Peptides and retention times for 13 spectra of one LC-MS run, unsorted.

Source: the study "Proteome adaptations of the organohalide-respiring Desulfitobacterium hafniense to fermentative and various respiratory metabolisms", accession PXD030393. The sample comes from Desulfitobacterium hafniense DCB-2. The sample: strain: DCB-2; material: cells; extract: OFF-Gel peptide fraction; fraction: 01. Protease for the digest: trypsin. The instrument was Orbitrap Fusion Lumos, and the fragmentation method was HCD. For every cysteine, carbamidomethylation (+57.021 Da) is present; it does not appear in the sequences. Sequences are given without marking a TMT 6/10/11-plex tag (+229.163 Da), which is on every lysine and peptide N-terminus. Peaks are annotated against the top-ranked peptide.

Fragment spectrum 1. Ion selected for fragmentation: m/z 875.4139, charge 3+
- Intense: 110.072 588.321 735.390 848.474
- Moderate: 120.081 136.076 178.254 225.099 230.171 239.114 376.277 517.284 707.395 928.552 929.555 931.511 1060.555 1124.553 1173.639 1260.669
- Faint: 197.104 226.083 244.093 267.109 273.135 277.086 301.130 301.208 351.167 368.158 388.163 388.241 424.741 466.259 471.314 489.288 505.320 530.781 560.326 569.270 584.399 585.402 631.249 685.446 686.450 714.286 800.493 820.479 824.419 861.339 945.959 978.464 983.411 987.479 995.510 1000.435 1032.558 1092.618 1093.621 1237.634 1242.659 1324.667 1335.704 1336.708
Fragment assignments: {"569.270": "y5", "1000.435": "y9", "301.208": "b1 +A", "388.241": "b2 +S", "517.284": "b3 +E", "588.321": "b4 +A", "735.390": "b5 +F", "848.474": "b6 +L", "995.510": "b7 +M[+15.9949]", "1124.553": "b8 +E", "1237.634": "b9 +L", "1324.667": "b10 +S", "983.411": "y9-NH3", "931.511": "b7-CH4SO", "1060.555": "b8-CH4SO", "1173.639": "b9-CH4SO", "1260.669": "b10-CH4SO", "489.288": "a3", "560.326": "a4", "707.395": "a5", "820.479": "a6", "197.104": "int SH-CO", "225.099": "int SH", "239.114": "int TH", "244.093": "int QD", "267.109": "int HE", "273.135": "int HY-CO", "277.086": "int M[+15.9949]E", "301.130": "int HY", "368.158": "int THE", "388.163": "int SHY", "110.072": "immonium H", "120.081": "immonium F", "136.076": "immonium Y", "230.171": "intact tag"}
Peptide matches:
1) ASEAFLM[+15.9949]ELSHYSQDTHENGL 99%
Elution time: 101.9 minutes

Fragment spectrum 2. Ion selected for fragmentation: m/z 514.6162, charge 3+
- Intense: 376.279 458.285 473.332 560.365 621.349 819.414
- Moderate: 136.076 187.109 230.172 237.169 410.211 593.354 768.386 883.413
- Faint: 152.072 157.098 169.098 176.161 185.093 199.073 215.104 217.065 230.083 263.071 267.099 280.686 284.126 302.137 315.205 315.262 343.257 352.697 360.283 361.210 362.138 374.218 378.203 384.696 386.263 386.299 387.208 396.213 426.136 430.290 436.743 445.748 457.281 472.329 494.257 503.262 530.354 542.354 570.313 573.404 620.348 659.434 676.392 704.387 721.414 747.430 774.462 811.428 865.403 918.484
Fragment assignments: {"376.279": "y1 +K", "473.332": "y2 +P", "237.169": "y2^2", "560.365": "y3 +S", "280.686": "y3^2", "659.434": "y4 +V", "774.462": "y5 +D", "343.257": "b1 +I", "458.285": "b2 +D", "621.349": "b3 +Y", "768.386": "b4 +M[+15.9949]", "883.413": "b5 +D", "542.354": "y3-H2O", "704.387": "b4-CH4SO", "819.414": "b5-CH4SO", "865.403": "b5-H2O", "918.484": "b6-CH4SO", "315.262": "a1", "430.290": "a2", "593.354": "a3", "157.098": "int SP-CO", "169.098": "int VS-H2O", "185.093": "int SP", "187.109": "int VS", "215.104": "int DV", "263.071": "int M[+15.9949]D", "284.126": "int DVS-H2O", "302.137": "int DVS", "362.138": "int M[+15.9949]DV", "426.136": "int DYM[+15.9949]", "136.076": "immonium Y", "230.172": "intact tag"}
Peptide matches:
1) IDYM[+15.9949]DVSPK 99%
Elution time: 77.7 minutes

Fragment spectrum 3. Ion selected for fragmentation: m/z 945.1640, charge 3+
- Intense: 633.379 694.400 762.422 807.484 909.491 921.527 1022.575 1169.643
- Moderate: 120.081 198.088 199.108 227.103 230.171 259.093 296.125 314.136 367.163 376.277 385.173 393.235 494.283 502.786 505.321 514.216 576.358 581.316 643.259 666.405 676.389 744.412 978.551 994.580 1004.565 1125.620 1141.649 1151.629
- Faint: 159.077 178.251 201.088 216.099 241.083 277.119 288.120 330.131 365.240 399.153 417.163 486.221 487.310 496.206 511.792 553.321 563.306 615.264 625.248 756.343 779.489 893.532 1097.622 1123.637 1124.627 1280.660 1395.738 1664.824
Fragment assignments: {"376.277": "y1 +K", "505.321": "y2 +E", "576.358": "y3 +A", "633.379": "y4 +G", "762.422": "y5 +E", "909.491": "y6 +F", "511.792": "y7^2 +L", "1151.629": "y8 +E", "1280.660": "y9 +E", "1664.824": "y13", "393.235": "b1 +Y", "494.283": "b2 +T", "581.316": "b3 +S", "694.400": "b4 +L", "807.484": "b5 +I", "921.527": "b6 +N", "1022.575": "b7 +T", "1169.643": "b8 +F", "1395.738": "b10 +PE", "487.310": "y2-H2O", "744.412": "y5-H2O", "502.786": "y7-H2O^2", "563.306": "b3-H2O", "676.389": "b4-H2O", "1004.565": "b7-H2O", "365.240": "a1", "553.321": "a3", "666.405": "a4", "779.489": "a5", "893.532": "a6", "994.580": "a7", "1141.649": "a8", "159.077": "int SA", "198.088": "int NT-H2O", "199.108": "int PE-CO", "201.088": "int AE", "216.099": "int NT", "227.103": "int PE", "241.083": "int EE-H2O", "259.093": "int EE", "277.119": "int FE", "288.120": "int ESA", "296.125": "int PES-H2O", "314.136": "int PES", "330.131": "int AEE", "385.173": "int PESA", "417.163": "int ESAE", "514.216": "int PESAE", "643.259": "int PESAEE", "120.081": "immonium F", "230.171": "intact tag"}
Peptide matches:
1) YTSLINTFPESAEELFEGAEK 99%
Elution time: 123.4 minutes

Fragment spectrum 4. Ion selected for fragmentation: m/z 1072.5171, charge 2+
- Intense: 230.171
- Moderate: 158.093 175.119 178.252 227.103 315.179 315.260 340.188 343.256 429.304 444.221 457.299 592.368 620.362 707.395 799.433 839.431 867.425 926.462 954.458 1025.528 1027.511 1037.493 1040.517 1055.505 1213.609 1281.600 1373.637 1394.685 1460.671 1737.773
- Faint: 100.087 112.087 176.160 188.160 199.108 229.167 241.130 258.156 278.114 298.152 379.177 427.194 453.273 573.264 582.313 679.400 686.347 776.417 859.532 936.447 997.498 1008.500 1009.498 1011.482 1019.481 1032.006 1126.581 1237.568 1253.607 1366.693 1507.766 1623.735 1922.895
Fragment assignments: {"175.119": "y1 +R", "379.177": "y3 +GM[+15.9949]", "343.256": "b1 +L", "457.299": "b2 +N", "620.362": "b3 +Y", "707.395": "b4 +S", "867.425": "b5 +C", "954.458": "b6 +S", "1055.505": "b7 +T", "1281.600": "b9 +PE", "1394.685": "b10 +I", "1507.766": "b11 +I", "158.093": "y1-NH3", "258.156": "y2-CH4SO", "315.179": "y3-CH4SO", "444.221": "y4-CH4SO", "573.264": "y5-CH4SO", "686.347": "y6-CH4SO", "799.433": "y7-CH4SO", "1025.528": "y9-CH4SO", "1126.581": "y10-CH4SO", "1213.609": "y11-CH4SO", "1373.637": "y12-CH4SO", "1460.671": "y13-CH4SO", "1623.735": "y14-CH4SO", "1737.773": "y15-CH4SO", "936.447": "b6-H2O", "1037.493": "b7-H2O", "315.260": "a1", "429.304": "a2", "592.368": "a3", "679.400": "a4", "839.431": "a5", "926.462": "a6", "1027.511": "a7", "1253.607": "a9", "1366.693": "a10", "1040.517": "prec-CH4SO^2", "199.108": "int TP", "227.103": "int PE", "278.114": "int NY", "340.188": "int PEI", "453.273": "int PEII", "582.313": "int PEIIE", "112.087": "immonium R-NH3", "230.171": "intact tag"}
Peptide matches:
1) LNYSCSTPEIIEEGM[+15.9949]R 99%
Elution time: 84.7 minutes

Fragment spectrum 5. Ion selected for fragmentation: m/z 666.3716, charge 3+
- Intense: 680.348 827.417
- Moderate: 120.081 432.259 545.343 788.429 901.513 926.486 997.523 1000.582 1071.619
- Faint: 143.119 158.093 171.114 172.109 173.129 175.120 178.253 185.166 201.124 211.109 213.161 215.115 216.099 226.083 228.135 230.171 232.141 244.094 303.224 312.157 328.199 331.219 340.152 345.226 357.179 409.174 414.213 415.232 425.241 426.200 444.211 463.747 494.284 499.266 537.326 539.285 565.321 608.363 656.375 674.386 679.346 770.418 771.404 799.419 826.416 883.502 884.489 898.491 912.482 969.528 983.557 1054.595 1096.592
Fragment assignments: {"175.120": "y1 +R", "232.141": "y2 +G", "345.226": "y3 +I", "432.259": "y4 +S", "545.343": "y5 +L", "674.386": "y6 +E", "788.429": "y7 +N", "901.513": "y8 +L", "1000.582": "y9 +V", "1071.619": "y10 +A", "331.219": "b1 +T", "494.284": "b2 +Y", "565.321": "b3 +A", "680.348": "b4 +D", "827.417": "b5 +F", "926.486": "b6 +V", "997.523": "b7 +A", "1096.592": "b8 +V", "158.093": "y1-NH3", "215.115": "y2-NH3", "328.199": "y3-NH3", "415.232": "y4-NH3", "656.375": "y6-H2O", "770.418": "y7-H2O", "771.404": "y7-NH3", "883.502": "y8-H2O", "884.489": "y8-NH3", "983.557": "y9-NH3", "1054.595": "y10-NH3", "303.224": "a1", "537.326": "a3", "799.419": "a5", "898.491": "a6", "969.528": "a7", "143.119": "int VA-CO", "171.114": "int VA", "173.129": "int LS-CO", "185.166": "int VL-CO", "201.124": "int LS", "213.161": "int VL", "216.099": "int NE-CO", "226.083": "int NE-H2O", "228.135": "int LN", "244.094": "int NE", "357.179": "int LNE", "444.211": "int NELS", "120.081": "immonium F", "230.171": "intact tag"}
Peptide matches:
1) TYADFVAVLNELSIGR 99%
Elution time: 127.3 minutes

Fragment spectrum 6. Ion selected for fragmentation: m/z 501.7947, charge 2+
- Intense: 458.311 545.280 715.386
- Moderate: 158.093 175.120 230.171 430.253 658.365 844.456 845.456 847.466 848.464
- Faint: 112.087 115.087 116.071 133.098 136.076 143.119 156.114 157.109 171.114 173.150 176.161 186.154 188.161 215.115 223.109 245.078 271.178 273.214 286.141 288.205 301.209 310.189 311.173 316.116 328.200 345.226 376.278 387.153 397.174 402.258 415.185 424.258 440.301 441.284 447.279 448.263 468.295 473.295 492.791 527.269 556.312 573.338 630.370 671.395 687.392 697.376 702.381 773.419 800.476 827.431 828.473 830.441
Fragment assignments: {"175.120": "y1 +R", "288.205": "y2 +I", "345.226": "y3 +G", "458.311": "y4 +L", "573.338": "y5 +D", "702.381": "y6 +E", "301.209": "b1 +A", "430.253": "b2 +E", "545.280": "b3 +D", "658.365": "b4 +L", "715.386": "b5 +G", "828.473": "b6 +I", "157.109": "y1-H2O", "158.093": "y1-NH3", "271.178": "y2-NH3", "328.200": "y3-NH3", "440.301": "y4-H2O", "441.284": "y4-NH3", "556.312": "y5-NH3", "527.269": "b3-H2O", "697.376": "b5-H2O", "273.214": "a1", "402.258": "a2", "630.370": "a4", "687.392": "a5", "800.476": "a6", "492.791": "prec-H2O^2", "143.119": "int LG-CO", "171.114": "int LG", "245.078": "int ED", "286.141": "int DLG", "415.185": "int EDLG", "112.087": "immonium R-NH3", "230.171": "intact tag"}
Peptide matches:
1) AEDLGIR 95%
2) AEDLGLR 5%
Elution time: 66.9 minutes

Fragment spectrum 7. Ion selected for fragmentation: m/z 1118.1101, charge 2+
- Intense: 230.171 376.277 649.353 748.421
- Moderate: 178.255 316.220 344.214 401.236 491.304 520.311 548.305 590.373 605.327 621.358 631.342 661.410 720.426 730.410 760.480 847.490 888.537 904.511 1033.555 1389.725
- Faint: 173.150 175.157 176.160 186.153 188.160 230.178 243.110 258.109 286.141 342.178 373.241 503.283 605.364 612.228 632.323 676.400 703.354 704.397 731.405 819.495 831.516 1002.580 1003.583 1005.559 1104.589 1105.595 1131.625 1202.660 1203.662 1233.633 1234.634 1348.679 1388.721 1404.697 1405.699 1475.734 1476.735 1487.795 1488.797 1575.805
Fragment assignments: {"376.277": "y1 +K", "491.304": "y2 +D", "590.373": "y3 +V", "661.410": "y4 +A", "760.480": "y5 +V", "831.516": "y6 +A", "888.537": "y7 +G", "1002.580": "y8 +N", "1131.625": "y9 +E", "1202.660": "y10 +A", "1388.721": "y12 +GE", "1487.795": "y13 +V", "344.214": "b1 +N", "401.236": "b2 +G", "548.305": "b3 +F", "649.353": "b4 +T", "748.421": "b5 +V", "847.490": "b6 +V", "904.511": "b7 +G", "1033.555": "b8 +E", "1104.589": "b9 +A", "1233.633": "b10 +E", "1404.697": "b12 +NG", "1475.734": "b13 +A", "631.342": "b4-H2O", "632.323": "b4-NH3", "730.410": "b5-H2O", "316.220": "a1", "373.241": "a2", "520.311": "a3", "621.358": "a4", "720.426": "a5", "819.495": "a6", "1005.559": "a8", "243.110": "int NGA", "258.109": "int GEA", "286.141": "int VGE", "342.178": "int NGAV", "230.171": "intact tag", "1003.583": "y8+i", "1105.595": "b9+i", "1234.634": "b10+i", "1476.735": "b13+i", "1488.797": "y13+i"}
Peptide matches:
1) NGFTVVGEAENGAVAVDK 99%
Elution time: 90.4 minutes

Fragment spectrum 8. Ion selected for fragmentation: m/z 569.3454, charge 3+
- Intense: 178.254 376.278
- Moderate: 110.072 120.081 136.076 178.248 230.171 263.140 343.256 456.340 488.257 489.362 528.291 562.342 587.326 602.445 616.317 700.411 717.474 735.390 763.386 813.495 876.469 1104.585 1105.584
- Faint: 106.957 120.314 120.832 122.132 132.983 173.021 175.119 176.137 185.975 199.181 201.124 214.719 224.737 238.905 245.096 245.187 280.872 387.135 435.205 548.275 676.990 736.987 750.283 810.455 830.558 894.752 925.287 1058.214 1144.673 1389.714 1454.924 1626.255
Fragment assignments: {"376.278": "y1 +K", "489.362": "y2 +L", "245.187": "y2^2", "602.445": "y3 +L", "717.474": "y4 +D", "830.558": "y5 +L", "488.257": "b2 +EE", "616.317": "b3 +Q", "763.386": "b4 +F", "876.469": "b5 +L", "1104.585": "b7 +LD", "735.390": "a4", "120.081": "immonium F", "230.171": "intact tag"}
Peptide matches:
1) EEQFLLDLLK 99%
Elution time: 122.7 minutes

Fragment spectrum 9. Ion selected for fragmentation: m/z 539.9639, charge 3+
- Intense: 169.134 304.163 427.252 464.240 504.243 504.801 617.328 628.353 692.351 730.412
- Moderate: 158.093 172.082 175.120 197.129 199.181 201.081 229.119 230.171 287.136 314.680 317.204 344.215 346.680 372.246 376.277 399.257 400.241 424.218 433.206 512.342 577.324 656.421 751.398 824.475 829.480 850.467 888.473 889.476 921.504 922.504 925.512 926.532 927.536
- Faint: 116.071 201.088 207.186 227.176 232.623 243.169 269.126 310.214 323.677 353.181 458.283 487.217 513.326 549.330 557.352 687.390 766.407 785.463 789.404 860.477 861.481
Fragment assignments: {"175.120": "y1 +R", "304.163": "y2 +E", "433.206": "y3 +E", "504.243": "y4 +A", "617.328": "y5 +L", "730.412": "y6 +L", "829.480": "y7 +V", "926.532": "y8 +P", "317.204": "b1 +S", "464.240": "b2 +M[+15.9949]", "577.324": "b3 +L", "692.351": "b4 +D", "789.404": "b5 +P", "888.473": "b6 +V", "158.093": "y1-NH3", "287.136": "y2-NH3", "487.217": "y4-NH3", "400.241": "b2-CH4SO", "513.326": "b3-CH4SO", "628.353": "b4-CH4SO", "824.475": "b6-CH4SO", "549.330": "a3", "860.477": "a6", "169.134": "int PV-CO", "197.129": "int PV", "199.181": "int LL-CO", "201.088": "int AE", "227.176": "int LL", "229.119": "int LD", "310.214": "int PVL", "230.171": "intact tag", "861.481": "a6+i", "889.476": "b6+i", "927.536": "y8+i"}
Peptide matches:
1) SM[+15.9949]LDPVLLAEER 99%
Elution time: 92.1 minutes

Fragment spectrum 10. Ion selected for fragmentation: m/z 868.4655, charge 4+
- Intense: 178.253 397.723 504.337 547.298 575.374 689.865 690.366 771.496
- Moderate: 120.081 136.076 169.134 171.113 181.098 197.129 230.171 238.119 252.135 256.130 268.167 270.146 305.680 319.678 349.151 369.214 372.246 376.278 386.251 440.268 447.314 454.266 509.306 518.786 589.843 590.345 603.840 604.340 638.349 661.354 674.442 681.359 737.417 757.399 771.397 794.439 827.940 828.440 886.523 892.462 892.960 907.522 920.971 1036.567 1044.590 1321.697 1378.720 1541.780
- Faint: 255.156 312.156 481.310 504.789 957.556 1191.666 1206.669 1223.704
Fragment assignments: {"376.278": "y1 +K", "447.314": "y2 +A", "504.337": "y3 +G", "575.374": "y4 +A", "674.442": "y5 +V", "771.496": "y6 +P", "386.251": "y6^2", "886.523": "y7 +D", "957.556": "y8 +A", "1044.590": "y9 +S", "1191.666": "y10 +F", "372.246": "b2 +AA", "509.306": "b3 +H", "255.156": "b3^2", "638.349": "b4 +E", "319.678": "b4^2", "737.417": "b5 +V", "369.214": "b5^2", "794.439": "b6 +G", "397.723": "b6^2", "907.522": "b7 +I", "454.266": "b7^2", "1036.567": "b8 +E", "518.786": "b8^2", "547.298": "b9^2 +G", "1206.669": "b10 +L", "603.840": "b10^2", "1321.697": "b11 +D", "661.354": "b11^2", "1378.720": "b12 +G", "689.865": "b12^2", "1541.780": "b13 +Y", "771.397": "b13^2", "827.940": "b14^2 +L", "892.462": "b15^2 +E", "920.971": "b16^2 +G", "481.310": "a3", "169.134": "int PV-CO", "171.113": "int GI", "197.129": "int PV", "238.119": "int GPT-H2O", "252.135": "int PTA-H2O", "256.130": "int GPT", "268.167": "int PVA", "270.146": "int PTA", "312.156": "int DPV", "120.081": "immonium F", "136.076": "immonium Y", "230.171": "intact tag", "604.340": "b10^2+i", "690.366": "b12^2+i", "892.960": "b15^2+i"}
Peptide matches:
1) AAHEVGIEGLDGYLEGPTAVAFSADPVAGAK 99%
Elution time: 111.4 minutes

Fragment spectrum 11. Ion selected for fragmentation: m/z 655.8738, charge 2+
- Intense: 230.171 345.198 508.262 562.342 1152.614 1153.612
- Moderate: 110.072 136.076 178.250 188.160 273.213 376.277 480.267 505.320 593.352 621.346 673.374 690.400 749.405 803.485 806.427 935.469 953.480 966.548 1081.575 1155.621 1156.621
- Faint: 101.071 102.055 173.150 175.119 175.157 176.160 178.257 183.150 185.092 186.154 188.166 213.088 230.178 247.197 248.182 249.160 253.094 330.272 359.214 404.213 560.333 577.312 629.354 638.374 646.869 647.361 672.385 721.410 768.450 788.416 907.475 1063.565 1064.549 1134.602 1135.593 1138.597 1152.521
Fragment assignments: {"376.277": "y1 +K", "505.320": "y2 +E", "562.342": "y3 +G", "690.400": "y4 +Q", "803.485": "y5 +L", "966.548": "y6 +Y", "345.198": "b1 +D", "508.262": "b2 +Y", "621.346": "b3 +L", "749.405": "b4 +Q", "806.427": "b5 +G", "935.469": "b6 +E", "672.385": "y4-H2O", "673.374": "y4-NH3", "788.416": "b5-H2O", "480.267": "a2", "593.352": "a3", "721.410": "a4", "907.475": "a6", "646.869": "prec-H2O^2", "647.361": "prec-NH3^2", "101.071": "immonium Q", "102.055": "immonium E", "136.076": "immonium Y", "230.171": "intact tag"}
Peptide matches:
1) DYLQGEK 99%
Elution time: 68.3 minutes

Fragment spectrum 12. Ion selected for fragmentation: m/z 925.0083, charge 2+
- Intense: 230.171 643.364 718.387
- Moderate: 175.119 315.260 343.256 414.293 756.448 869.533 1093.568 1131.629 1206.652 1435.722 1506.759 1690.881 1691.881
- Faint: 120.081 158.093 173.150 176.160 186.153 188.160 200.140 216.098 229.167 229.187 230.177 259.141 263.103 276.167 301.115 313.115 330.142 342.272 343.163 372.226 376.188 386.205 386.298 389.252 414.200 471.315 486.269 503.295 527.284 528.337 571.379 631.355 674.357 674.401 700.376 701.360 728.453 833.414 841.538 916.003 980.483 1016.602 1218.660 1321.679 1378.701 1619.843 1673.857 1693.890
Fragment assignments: {"175.119": "y1 +R", "276.167": "y2 +T", "389.252": "y3 +L", "503.295": "y4 +N", "631.355": "y5 +Q", "718.387": "y6 +S", "833.414": "y7 +D", "980.483": "y8 +F", "1093.568": "y9 +L", "1206.652": "y10 +I", "1321.679": "y11 +D", "1378.701": "y12 +G", "1435.722": "y13 +G", "1506.759": "y14 +A", "343.256": "b1 +I", "414.293": "b2 +A", "471.315": "b3 +G", "528.337": "b4 +G", "643.364": "b5 +D", "756.448": "b6 +I", "869.533": "b7 +L", "1016.602": "b8 +F", "1131.629": "b9 +D", "1218.660": "b10 +S", "158.093": "y1-NH3", "259.141": "y2-NH3", "372.226": "y3-NH3", "486.269": "y4-NH3", "700.376": "y6-H2O", "701.360": "y6-NH3", "315.260": "a1", "386.298": "a2", "728.453": "a6", "841.538": "a7", "916.003": "prec-H2O^2", "216.098": "int SQ", "263.103": "int FD", "301.115": "int AGGD", "330.142": "int SQN", "343.163": "int GGDI", "376.188": "int LFD", "120.081": "immonium F", "230.171": "intact tag"}
Peptide matches:
1) IAGGDILFDSQNLTR 99%
Elution time: 101.0 minutes

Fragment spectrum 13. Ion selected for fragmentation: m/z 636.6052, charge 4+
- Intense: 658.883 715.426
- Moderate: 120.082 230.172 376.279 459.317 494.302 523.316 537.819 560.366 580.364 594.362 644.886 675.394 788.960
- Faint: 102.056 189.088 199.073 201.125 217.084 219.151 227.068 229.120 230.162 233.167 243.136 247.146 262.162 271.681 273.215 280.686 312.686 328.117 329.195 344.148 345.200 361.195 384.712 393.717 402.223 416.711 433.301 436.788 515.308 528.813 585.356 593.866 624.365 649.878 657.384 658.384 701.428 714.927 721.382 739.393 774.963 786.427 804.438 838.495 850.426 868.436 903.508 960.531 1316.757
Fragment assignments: {"376.279": "y1 +K", "523.316": "y2 +M[+15.9949]", "262.162": "y2^2", "624.365": "y3 +T", "312.686": "y3^2", "739.393": "y4 +D", "868.436": "y5 +E", "345.200": "b1 +D", "402.223": "b2 +G", "515.308": "b3 +I", "436.788": "b4^2 +K", "494.302": "b5^2 +D", "537.819": "b6^2 +S", "594.362": "b7^2 +I", "1316.757": "b8 +E", "658.883": "b8^2", "715.426": "b9^2 +L", "788.960": "b10^2 +F", "838.495": "b11^2 +V", "960.531": "b13^2 +ED", "459.317": "y2-CH4SO", "230.162": "y2-CH4SO^2", "560.366": "y3-CH4SO", "280.686": "y3-CH4SO^2", "675.394": "y4-CH4SO", "721.382": "y4-H2O", "361.195": "y4-H2O^2", "804.438": "y5-CH4SO", "850.426": "y5-H2O", "903.508": "y6-CH4SO", "528.813": "b6-H2O^2", "585.356": "b7-H2O^2", "649.878": "b8-H2O^2", "189.088": "int DT-CO", "199.073": "int DT-H2O", "201.125": "int SI", "217.084": "int DT", "219.151": "int FV-CO", "229.120": "int VE", "243.136": "int IE", "247.146": "int FV", "344.148": "int VED", "102.056": "immonium E", "120.082": "immonium F", "230.172": "intact tag"}
Peptide matches:
1) DGIKDSIELFVEDTM[+15.9949]K 99%
Elution time: 114.0 minutes